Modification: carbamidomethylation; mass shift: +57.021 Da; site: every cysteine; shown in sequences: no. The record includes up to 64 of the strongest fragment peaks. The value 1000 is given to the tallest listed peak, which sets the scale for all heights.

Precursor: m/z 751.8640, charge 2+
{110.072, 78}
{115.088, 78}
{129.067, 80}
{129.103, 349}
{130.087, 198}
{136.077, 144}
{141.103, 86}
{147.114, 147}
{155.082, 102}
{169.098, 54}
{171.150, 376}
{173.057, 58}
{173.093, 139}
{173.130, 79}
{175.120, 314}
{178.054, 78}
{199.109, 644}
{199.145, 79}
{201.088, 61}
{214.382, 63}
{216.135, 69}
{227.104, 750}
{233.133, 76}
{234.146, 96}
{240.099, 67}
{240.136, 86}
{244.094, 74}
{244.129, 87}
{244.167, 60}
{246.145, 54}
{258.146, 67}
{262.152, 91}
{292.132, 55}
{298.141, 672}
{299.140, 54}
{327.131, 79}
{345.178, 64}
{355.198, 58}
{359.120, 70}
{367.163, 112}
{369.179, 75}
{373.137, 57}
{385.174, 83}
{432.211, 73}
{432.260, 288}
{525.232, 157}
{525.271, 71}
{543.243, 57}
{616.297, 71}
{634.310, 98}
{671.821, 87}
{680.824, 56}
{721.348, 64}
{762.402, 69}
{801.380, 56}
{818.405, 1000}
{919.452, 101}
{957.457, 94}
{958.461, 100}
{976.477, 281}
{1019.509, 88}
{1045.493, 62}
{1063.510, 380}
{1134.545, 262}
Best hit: AAPEASGTPSSDAVSR, near certain, 99%
Chemical formula: C60H99N19O26
Theoretical neutral mass: 1501.7009 Da
Matched intensity: 44%
Protein match: Coronin-1A (CORO1A, P31146)
Protein's organism: Homo sapiens
Measured neutral mass: 1501.713 Da
Order taken from the database: S10-D12, A13-V14
Assigned peaks: [(175.12, "y1"), (262.15, "y2"), (432.26, "y4"), (721.35, "y7"), (818.41, "y8"), (919.45, "y9"), (976.48, "y10"), (1063.51, "y11"), (1134.55, "y12"), (680.82, "y14++"), (240.14, "b3"), (369.18, "b4"), (801.38, "y8-NH3"), (958.46, "y10-H2O"), (1045.49, "y11-H2O"), (671.82, "y14-H2O++"), (115.09, "a2"), (258.15, "int AVS"), (298.14, "int APE"), (385.17, "int PEAS"), (543.24, "int PEASGT")]

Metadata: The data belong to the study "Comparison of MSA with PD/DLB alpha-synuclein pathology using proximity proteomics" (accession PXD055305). Organism: Homo sapiens. Recorded for this sample: material: post-mortem brain sections (striatum and midbrain, pooled); extract: streptavidin bead capture of BAR-biotinylated proteins. The digestion used trypsin. How were the spectra acquired? On Orbitrap Fusion, using HCD.